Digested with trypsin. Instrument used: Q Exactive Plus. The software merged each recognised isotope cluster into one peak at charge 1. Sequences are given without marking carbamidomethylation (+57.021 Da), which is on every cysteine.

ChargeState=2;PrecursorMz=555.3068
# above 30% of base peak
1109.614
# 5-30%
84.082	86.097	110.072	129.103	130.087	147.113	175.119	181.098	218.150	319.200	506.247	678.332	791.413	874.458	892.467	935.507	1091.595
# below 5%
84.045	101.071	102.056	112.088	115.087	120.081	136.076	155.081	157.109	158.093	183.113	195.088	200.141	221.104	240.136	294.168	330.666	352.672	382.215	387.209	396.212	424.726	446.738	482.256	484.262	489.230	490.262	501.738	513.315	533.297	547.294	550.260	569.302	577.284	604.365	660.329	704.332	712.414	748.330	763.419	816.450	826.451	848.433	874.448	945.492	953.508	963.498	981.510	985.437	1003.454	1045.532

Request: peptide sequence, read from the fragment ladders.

A neutral mass of 1108.599 Da follows from the precursor at m/z 555.3068 with charge 2+.

Reading from the C-terminal end, the y series starts at water plus a proton (19.018):
y1 147.113: +128.095 = K
y2 218.150: +71.037 = A
y3 319.200: +101.050 = T
y(n) 604.365: +285.165 = a gap that could be V + W
y(n) 816.450: +212.085 = a gap that could be D + P
y(n) 953.508: +137.058 = H
Subtract the last y ion from the whole peptide (MH+): 156.10 = R

b ladder (N-terminus first), start = proton (1.007):
b2 294.168: +293.161 = a gap that could be H + R
b4 506.247: +212.079 = a gap that could be D + P
b5 577.284: +71.037 = A
b6 678.332: +101.048 = T
b7 791.413: +113.081 = L/I
b8 892.467: +101.054 = T
b9 963.498: +71.031 = A
How far from the last b ion to MH+ minus water? 128.10 = K

So far the sequence reads RH<212.079>ATLTAK, with masses in place of the unread parts. Read L as L or I.

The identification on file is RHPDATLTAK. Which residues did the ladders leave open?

212.079: PD, 212.080 by calculation
Peptide mass: 1108.599 Da (calculated).

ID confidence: firm, 99%
Peaks accounted for:
1109.614 → prec
147.113 → y1
129.103 → y1-H2O
874.458 → b8-H2O
678.332 → b6
218.150 → y2
84.082 → imm(K-NH3)
791.413 → b7
110.072 → imm(H)
86.097 → imm(L/I)
130.087 → y1-NH3
319.200 → y3
935.507 → y9-H2O
892.467 → b8
506.247 → b4
963.498 → b9
446.738 → b8²⁺
816.450 → y8
330.666 → b6-H2O²⁺
945.492 → b9-H2O
482.256 → b9²⁺
200.141 → y2-H2O
660.329 → b6-H2O
387.209 → b7-H2O²⁺
112.088 → imm(R-NH3)
604.365 → y6
763.419 → a7
294.168 → b2
396.212 → b7²⁺
953.508 → y9
577.284 → b5